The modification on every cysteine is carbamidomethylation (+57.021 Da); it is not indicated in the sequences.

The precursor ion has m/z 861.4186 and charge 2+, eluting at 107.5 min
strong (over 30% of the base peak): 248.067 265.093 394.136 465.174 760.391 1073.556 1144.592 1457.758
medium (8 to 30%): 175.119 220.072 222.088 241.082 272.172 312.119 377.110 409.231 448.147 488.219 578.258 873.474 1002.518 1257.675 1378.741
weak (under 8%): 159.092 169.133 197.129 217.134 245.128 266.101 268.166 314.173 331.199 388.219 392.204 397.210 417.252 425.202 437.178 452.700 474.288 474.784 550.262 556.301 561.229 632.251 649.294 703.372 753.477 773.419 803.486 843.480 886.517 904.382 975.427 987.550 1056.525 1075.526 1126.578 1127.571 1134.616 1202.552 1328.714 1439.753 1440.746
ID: not identified
Measured neutral mass: 1720.823 Da

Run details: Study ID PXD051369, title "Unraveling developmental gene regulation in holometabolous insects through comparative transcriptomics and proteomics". The biological material was derived from Bombyx mori. Sample conditions: material: whole animal; time: egg, freshly laid (white); stage: egg. Digestion protease: trypsin. Instrument: Orbitrap Exploris 480 (fragmentation by HCD).